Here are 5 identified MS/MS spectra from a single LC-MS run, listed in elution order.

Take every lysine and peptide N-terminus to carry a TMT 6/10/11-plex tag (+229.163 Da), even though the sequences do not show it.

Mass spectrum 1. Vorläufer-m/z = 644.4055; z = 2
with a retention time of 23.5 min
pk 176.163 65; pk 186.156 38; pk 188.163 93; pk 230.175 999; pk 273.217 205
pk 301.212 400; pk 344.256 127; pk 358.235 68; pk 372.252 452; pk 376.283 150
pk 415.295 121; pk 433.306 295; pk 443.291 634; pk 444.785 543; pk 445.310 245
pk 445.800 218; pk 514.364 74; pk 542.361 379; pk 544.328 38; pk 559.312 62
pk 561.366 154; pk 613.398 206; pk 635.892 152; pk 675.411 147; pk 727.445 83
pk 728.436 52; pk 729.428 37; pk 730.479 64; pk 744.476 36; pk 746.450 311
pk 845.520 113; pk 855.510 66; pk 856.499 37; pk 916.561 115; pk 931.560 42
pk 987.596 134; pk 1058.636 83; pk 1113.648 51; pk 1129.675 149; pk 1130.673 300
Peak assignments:
  376.28 y1 +K
  433.31 y2 +G
  561.37 y3 +Q
  675.41 y4 +N
  746.45 y5 +A
  845.52 y6 +V
  916.56 y7 +A
  987.60 y8 +A
  301.21 b1 +A
  372.25 b2 +A
  443.29 b3 +A
  542.36 b4 +V
  613.40 b5 +A
  727.45 b6 +N
  855.51 b7 +Q
  729.43 y5-NH3
  273.22 a1
  344.26 a2
  415.30 a3
  514.36 a4
  635.89 precursor-NH3 2+
  230.18 intact tag
Proposed sequence: AAAVANQGK - 0.90
Bond coverage: 8 of 8

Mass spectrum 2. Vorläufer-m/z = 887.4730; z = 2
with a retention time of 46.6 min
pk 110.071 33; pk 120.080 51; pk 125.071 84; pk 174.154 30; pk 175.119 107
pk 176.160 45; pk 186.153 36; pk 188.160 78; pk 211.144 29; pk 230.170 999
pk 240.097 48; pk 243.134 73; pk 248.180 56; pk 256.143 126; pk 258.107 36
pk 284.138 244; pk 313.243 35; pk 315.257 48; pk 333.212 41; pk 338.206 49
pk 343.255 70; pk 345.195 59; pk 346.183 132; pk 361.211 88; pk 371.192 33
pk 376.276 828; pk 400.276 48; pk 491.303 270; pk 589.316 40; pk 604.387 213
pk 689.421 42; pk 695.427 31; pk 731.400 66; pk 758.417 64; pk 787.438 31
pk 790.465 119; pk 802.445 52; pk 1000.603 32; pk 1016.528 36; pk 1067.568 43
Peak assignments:
  175.12 y1 +R
  346.18 y3 +NG
  758.42 y7
  361.21 b1 +M
  731.40 b4 +LQE
  1016.53 b7 +AVD
  333.21 a1
  230.17 intact tag
Proposed sequence: MLQEAVDALLDNGR - 0.90
Bond coverage: 5 of 13

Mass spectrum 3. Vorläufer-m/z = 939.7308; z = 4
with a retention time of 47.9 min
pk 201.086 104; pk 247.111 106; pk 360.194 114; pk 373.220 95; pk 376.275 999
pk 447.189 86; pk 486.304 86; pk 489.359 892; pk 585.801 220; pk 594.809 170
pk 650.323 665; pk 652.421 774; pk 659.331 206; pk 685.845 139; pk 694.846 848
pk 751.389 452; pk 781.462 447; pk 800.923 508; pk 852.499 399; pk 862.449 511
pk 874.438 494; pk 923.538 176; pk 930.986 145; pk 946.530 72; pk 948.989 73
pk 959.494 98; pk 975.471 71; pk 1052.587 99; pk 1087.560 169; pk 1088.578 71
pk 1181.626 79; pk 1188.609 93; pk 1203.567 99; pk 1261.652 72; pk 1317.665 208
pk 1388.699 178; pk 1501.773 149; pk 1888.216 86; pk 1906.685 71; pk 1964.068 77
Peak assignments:
  376.28 y1 +K
  489.36 y2 +I
  652.42 y3 +Y
  781.46 y4 +E
  852.50 y5 +A
  923.54 y6 +A
  1052.59 y7 +E
  1181.63 y8 +E
  862.45 b5
  959.49 b6 +P
  1087.56 b7 +Q
  1188.61 b8 +T
  1388.70 b10 +EA
  1501.77 b11 +I
  201.09 int. EA
  247.11 int. VM(ox)
  360.19 int. IVM(ox)
  447.19 int. M(ox)IGE
Proposed sequence: LFEQDPQTEAIVM(ox)IGEIGGTAEEEAAEYIK - 0.90
Bond coverage: 14 of 29

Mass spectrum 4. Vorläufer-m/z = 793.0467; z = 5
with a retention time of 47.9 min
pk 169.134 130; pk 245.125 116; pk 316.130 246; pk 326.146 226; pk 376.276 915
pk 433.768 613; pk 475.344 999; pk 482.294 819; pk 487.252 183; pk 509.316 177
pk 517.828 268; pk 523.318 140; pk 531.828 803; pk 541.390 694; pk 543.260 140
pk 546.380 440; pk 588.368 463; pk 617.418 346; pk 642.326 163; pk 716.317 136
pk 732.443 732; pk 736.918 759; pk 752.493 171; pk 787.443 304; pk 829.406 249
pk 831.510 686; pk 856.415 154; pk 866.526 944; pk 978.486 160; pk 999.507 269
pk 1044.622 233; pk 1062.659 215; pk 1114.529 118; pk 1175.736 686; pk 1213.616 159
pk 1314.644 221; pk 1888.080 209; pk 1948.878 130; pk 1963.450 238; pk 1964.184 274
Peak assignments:
  376.28 y1 +K
  475.34 y2 +V
  546.38 y3 +A
  617.42 y4 +A
  732.44 y5 +D
  831.51 y6 +V
  1044.62 y8 +NV
  736.92 y12 2+
  787.44 y13 2+ +T
  541.39 b3 +LVV
  752.49 b5 +PN
  866.53 b6 +N
  1062.66 b8 +PV
  1175.74 b9 +I
  245.13 int. PF
  316.13 int. PAM(ox)
  326.15 int. PNN
  487.25 int. PFIE
  543.26 int. PAM(ox)IN
  642.33 int. PAM(ox)INV
Proposed sequence: LVVPNNPVIPFIEGDGIGIDVTPAM(ox)INVVDAAVK - 0.90
Bond coverage: 14 of 33

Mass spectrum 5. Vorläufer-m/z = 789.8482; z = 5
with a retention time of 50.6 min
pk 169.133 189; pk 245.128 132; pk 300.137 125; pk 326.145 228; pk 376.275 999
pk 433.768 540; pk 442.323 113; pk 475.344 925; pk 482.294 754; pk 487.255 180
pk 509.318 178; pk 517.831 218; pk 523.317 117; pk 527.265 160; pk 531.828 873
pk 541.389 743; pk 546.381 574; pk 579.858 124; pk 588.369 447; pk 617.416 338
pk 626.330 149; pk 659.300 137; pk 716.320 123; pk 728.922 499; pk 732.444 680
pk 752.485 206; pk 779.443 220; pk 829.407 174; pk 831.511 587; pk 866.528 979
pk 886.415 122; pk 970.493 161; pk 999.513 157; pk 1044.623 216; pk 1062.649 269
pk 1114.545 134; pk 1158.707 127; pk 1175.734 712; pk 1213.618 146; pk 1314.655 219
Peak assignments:
  376.28 y1 +K
  475.34 y2 +V
  546.38 y3 +A
  617.42 y4 +A
  732.44 y5 +D
  831.51 y6 +V
  1044.62 y8 +NV
  728.92 y12 2+
  779.44 y13 2+ +T
  442.32 b2 +LV
  541.39 b3 +V
  752.49 b5 +PN
  866.53 b6 +N
  1062.65 b8 +PV
  1175.73 b9 +I
  1158.71 b9-NH3
  245.13 int. PF
  300.14 int. PAM
  326.15 int. PNN
  487.26 int. PFIE
  527.27 int. PAMIN
  626.33 int. PAMINV
  659.30 int. PFIEGD
Proposed sequence: LVVPNNPVIPFIEGDGIGIDVTPAMINVVDAAVK - 0.90
Bond coverage: 15 of 33

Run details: Peptides were produced with trypsin as the protease. The fragments were produced by HCD.